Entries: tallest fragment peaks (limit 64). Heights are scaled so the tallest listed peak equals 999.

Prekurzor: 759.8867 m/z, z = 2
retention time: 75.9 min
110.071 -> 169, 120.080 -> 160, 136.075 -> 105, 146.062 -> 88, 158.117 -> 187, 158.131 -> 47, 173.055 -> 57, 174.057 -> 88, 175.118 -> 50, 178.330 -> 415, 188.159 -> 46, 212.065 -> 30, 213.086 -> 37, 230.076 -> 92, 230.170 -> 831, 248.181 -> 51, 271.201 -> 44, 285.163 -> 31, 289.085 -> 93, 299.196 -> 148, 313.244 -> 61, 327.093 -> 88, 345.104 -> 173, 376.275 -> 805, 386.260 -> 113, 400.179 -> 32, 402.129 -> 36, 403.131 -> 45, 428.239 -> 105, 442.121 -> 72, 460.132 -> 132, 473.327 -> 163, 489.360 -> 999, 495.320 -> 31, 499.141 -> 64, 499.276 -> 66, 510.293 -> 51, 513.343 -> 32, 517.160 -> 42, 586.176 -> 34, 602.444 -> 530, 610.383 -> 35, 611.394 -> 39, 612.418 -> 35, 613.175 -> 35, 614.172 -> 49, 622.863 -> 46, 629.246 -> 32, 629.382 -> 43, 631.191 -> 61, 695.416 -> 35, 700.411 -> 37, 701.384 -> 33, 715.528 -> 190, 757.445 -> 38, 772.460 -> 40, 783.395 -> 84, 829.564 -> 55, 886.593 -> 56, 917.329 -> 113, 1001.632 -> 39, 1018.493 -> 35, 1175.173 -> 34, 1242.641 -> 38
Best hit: [+42.0106]-MDGGDDGNLIIK[+229.1629] (firm, 99%)
Mods: acetylation on the N-terminus and a TMT 6/10/11-plex tag on K12; Intensity explained: 56%; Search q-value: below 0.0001; Taxon: Homo sapiens; Residues the ladder does not order: none
Assignments: 489.36 = y2 | 230.17 = cleaved tag | 376.28 = y1 | 602.44 = y3 | 715.53 = y4 | 345.10 = internal DGGD | 917.33 = b9 | 289.09 = b2 | 230.08 = internal DGG | 146.06 = a1 | 174.06 = b1 | 173.06 = internal DG | 886.59 = y6 | 829.56 = y5 | 403.13 = b4 | 402.13 = internal DDGN | 400.18 = internal DGNL

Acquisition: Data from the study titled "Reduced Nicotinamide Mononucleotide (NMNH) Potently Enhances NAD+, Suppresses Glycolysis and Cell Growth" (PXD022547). The origin of the sample is Homo sapiens. Sample conditions: material: cultured cells. Digest: trypsin. Fragmentation was carried out by HCD, with Orbitrap Fusion Lumos as the instrument.